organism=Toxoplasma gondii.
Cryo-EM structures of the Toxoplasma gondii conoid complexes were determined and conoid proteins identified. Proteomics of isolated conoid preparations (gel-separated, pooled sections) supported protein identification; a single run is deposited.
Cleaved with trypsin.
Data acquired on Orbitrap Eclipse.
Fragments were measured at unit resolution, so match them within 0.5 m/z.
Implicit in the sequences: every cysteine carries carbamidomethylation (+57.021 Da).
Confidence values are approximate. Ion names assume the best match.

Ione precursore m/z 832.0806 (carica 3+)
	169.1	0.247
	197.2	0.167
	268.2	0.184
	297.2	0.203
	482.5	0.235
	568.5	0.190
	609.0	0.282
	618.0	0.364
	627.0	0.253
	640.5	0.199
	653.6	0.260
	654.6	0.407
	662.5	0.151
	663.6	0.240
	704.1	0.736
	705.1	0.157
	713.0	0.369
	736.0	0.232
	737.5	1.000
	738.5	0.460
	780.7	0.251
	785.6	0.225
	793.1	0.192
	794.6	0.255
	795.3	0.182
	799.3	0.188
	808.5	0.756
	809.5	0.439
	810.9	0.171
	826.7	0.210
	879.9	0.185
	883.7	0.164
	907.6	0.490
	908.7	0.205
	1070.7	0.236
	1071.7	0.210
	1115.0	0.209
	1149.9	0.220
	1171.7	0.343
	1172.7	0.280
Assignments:
y(6): 640.5
y(7): 737.5
y(8): 808.5
y(9): 907.6
y(10): 1070.7
y(11): 1171.7
y(17)(2+): 883.7
y(22)(2+): 1149.9
y(23)(3+): 799.3
b(2): 197.2
b(3): 268.2
b(9)(2+): 482.5
b(12)(2+): 627.0
b(13)(2+): 662.5
b(14)(2+): 713.0
b(15)(2+): 794.6
y(13)-18(2+): 663.6
b(12)-18(2+): 618.0
b(13)-18(2+): 653.6
b(14)-18(2+): 704.1
b(15)-18(2+): 785.6
y(7)+i: 738.5
y(8)+i: 809.5
y(9)+i: 908.7
y(11)+i: 1172.7
Putative IDs: {"VPAQDFAPHSTTATYVAPSTSFAK": 0.99}
Precursor mass error: +0.9 ppm; Matched intensity: 72%; Backbone bonds with an ion: 12 of 23; Protein: Uncharacterized protein (TGME49_305930, A0A125YFD7); Position in protein: 16-39; Taxon: Toxoplasma gondii; Observed mass: 2493.220 Da; Order taken from the database: Q4-A7, P8-H9, S10-T12, S19-K24